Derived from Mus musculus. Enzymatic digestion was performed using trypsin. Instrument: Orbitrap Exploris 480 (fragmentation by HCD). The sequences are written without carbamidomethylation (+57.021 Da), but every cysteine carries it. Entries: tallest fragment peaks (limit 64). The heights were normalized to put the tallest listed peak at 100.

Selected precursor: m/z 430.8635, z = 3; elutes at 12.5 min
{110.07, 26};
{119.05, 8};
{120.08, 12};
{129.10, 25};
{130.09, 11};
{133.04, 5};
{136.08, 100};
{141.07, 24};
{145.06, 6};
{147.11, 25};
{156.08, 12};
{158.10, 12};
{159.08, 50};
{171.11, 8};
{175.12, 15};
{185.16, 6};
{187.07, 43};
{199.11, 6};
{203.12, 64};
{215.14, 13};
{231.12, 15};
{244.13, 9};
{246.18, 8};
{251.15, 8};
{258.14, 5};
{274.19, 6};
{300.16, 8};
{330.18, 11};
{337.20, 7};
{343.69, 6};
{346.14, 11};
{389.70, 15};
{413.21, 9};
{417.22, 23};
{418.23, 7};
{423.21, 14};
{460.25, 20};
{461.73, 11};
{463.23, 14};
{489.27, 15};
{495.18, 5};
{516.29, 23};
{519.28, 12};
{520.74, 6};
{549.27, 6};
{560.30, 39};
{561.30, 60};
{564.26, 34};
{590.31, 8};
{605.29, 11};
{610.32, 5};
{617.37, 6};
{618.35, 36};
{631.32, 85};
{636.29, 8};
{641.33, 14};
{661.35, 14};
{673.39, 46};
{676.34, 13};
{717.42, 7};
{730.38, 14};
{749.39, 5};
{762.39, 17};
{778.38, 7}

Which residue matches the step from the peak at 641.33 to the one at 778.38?
The separation is 137.05, consistent with histidine (H) at residue mass 137.06.

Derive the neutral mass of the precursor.
The m/z less the proton mass (1.00728), all multiplied by 3, is 1289.569 Da.

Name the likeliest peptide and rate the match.
YSDFHDLHEK
Assignment confidence: 0.99
Close rivals: none

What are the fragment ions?
* 147.11 = y1+
* 413.21 = y3+
* 641.33 = y5+
* 778.38 = y6+
* 389.70 = y6++
* 463.23 = y7++
* 520.74 = y8++
* 564.26 = y9++
* 129.10 = y1-H2O+
* 130.09 = y1-NH3+
* 258.14 = y2-H2O+
* 110.07 = immonium H
* 120.08 = immonium F
* 136.08 = immonium Y
Probably mixed in: SGVVTDGVK, 2+, precursor 431.24. Ions: b2+ 145.06, b3+ 244.13, y2+ 246.18, y4+ 418.23, y5+ 519.28, y6+ 618.35